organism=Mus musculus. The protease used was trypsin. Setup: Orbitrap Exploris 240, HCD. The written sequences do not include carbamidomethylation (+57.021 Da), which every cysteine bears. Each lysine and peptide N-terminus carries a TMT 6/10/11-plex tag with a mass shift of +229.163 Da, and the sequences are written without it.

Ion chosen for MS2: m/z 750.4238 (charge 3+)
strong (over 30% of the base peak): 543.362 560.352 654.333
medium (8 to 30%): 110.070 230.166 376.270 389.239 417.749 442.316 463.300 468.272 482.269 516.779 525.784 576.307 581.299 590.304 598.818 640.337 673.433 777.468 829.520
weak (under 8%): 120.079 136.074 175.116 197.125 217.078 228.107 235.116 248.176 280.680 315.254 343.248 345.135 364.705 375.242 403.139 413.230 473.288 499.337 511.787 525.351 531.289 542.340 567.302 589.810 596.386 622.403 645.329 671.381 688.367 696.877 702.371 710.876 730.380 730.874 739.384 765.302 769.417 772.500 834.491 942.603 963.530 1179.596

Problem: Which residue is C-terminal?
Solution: The residue is lysine (K).

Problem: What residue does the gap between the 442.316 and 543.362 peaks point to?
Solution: The gap equals 101.046 and corresponds to threonine (T), which has a residue mass of 101.048.

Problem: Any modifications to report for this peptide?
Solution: No, none to report.

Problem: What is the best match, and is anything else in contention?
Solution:
- LVTPHGESEQIGVIPSK - 99%

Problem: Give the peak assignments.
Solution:
* 110.070 = immonium H
* 217.078 = ES internal
* 230.166 = cleaved tag
* 235.116 = PH internal
* 280.680 = y3^2
* 315.254 = a1
* 343.248 = b1
* 345.135 = SEQ internal
* 376.270 = y1
* 389.239 = b5^2
* 403.139 = GESE internal
* 417.749 = b6^2
* 442.316 = b2
* 463.300 = y2
* 482.269 = b7^2
* 516.779 = b8-H2O^2
* 525.351 = b3-H2O
* 525.784 = b8^2
* 542.340 = y3-H2O
* 543.362 = b3
* 560.352 = y3
* 581.299 = b9-H2O^2
* 590.304 = b9^2
* 622.403 = b4-H2O
* 645.329 = b10-H2O^2
* 654.333 = b10^2
* 673.433 = y4
* 710.876 = b11^2
* 730.380 = b12-H2O^2
* 730.874 = b12-NH3^2
* 739.384 = b12^2
* 772.500 = y5
* 777.468 = b5
* 829.520 = y6
* 834.491 = b6
* 942.603 = y7
* 963.530 = b7
* 1179.596 = b9